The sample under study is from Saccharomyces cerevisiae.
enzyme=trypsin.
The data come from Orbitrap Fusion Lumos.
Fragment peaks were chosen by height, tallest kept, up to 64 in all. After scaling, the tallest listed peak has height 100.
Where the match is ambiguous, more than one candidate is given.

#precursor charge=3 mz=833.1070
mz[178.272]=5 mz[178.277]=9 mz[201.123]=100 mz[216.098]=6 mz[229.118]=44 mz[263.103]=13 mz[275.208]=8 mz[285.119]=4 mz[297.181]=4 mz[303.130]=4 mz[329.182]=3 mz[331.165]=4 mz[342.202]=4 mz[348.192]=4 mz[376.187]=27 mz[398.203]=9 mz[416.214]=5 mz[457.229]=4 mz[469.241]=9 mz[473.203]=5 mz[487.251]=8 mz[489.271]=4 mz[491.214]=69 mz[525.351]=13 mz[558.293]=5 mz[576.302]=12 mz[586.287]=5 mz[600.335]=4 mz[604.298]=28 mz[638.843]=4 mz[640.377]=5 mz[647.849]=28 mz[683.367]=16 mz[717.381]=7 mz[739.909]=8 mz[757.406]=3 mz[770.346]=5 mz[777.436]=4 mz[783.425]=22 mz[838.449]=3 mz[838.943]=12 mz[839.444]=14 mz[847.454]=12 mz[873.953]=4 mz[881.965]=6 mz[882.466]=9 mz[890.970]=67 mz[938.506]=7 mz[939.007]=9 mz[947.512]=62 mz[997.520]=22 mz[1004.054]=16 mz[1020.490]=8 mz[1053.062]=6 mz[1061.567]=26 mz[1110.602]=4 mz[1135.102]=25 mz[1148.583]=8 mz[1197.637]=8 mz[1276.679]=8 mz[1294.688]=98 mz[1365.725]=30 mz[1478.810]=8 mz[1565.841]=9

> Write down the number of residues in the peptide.
A total of 22 residues.

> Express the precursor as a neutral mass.
By the relation M = (m/z − 1.00728) × 3, M is 2496.299 Da.

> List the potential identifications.
1) DIFDILSQSLAPSIYGHDHIKK (very high, 99%)

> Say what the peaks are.
a2 = 201.123; y11 = 1294.688; b4 = 491.214; y16²⁺ = 890.970; y17²⁺ = 947.512; b2 = 229.118; y12 = 1365.725; y11²⁺ = 647.849; b5 = 604.298; b3 = 376.187; y19²⁺ = 1061.567; y20²⁺ = 1135.102; y14²⁺ = 783.425; y8 = 997.520; y12²⁺ = 683.367; y18²⁺ = 1004.054; y15-NH3²⁺+i = 839.444; internal FD = 263.103; y4 = 525.351; a5 = 576.302; y15²⁺ = 847.454; y15-NH3²⁺ = 838.943; y16-H2O²⁺+i = 882.466; y17-NH3²⁺ = 939.007; y14 = 1565.841; y11-H2O = 1276.679; y13²⁺ = 739.909; y2 = 275.208; y10 = 1197.637; y13 = 1478.810; y17-H2O²⁺ = 938.506; b6 = 717.381; internal SQ = 216.098; y16-H2O²⁺ = 881.965; y19-NH3²⁺ = 1053.062; b5-H2O = 586.287; y5 = 640.377; internal LSQS = 416.214; b4-H2O = 473.203; y6 = 777.436; internal DIL = 342.202; internal SQS-H2O = 285.119; internal SQS = 303.130; y11-H2O²⁺ = 638.843; a3 = 348.192; y9 = 1110.602; internal IFDI = 489.271; y15-H2O²⁺ = 838.449; internal LSQ = 329.182